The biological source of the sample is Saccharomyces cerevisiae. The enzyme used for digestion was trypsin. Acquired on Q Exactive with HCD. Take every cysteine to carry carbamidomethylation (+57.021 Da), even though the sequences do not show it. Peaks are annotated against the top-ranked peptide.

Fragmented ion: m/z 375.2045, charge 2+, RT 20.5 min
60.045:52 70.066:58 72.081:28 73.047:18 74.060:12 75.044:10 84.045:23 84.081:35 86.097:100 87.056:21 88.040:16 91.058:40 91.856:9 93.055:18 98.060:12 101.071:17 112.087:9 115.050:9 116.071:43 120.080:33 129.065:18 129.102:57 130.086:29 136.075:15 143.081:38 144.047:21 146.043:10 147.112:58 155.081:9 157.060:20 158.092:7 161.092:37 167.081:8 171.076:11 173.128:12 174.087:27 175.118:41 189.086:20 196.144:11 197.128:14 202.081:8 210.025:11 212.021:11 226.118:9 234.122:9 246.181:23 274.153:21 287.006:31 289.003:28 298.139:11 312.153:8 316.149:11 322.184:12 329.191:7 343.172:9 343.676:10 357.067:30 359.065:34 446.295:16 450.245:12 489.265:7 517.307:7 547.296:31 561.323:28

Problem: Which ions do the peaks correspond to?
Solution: 60.045 a1 | 72.081 V immonium | 74.060 T immonium | 84.081 K-NH3 immonium | 86.097 L/I immonium | 88.040 D immonium | 129.102 y1-H2O | 130.086 y1-NH3 | 147.112 y1 | 161.092 a2 | 171.076 b2-H2O | 189.086 b2 | 246.181 y2 | 298.139 int(DSI-H2O) | 316.149 int(DSI) | 446.295 y4 | 561.323 y5

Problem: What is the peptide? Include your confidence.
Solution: {"STDSIVK": "almost certain, 98%"}

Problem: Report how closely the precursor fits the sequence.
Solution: Theory gives m/z 375.2056; the error is then -3.0 ppm.

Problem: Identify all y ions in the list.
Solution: y1, y2, y4 and y5.

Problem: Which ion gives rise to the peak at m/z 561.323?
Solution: The m/z 561.323 peak is y5, meaning the last 5 residues (DSIVK), charge 1+.

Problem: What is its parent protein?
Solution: Large ribosomal subunit protein eL14A (RPL14A, P36105), residues 2 to 8; it is shared, with other genes numbering 1.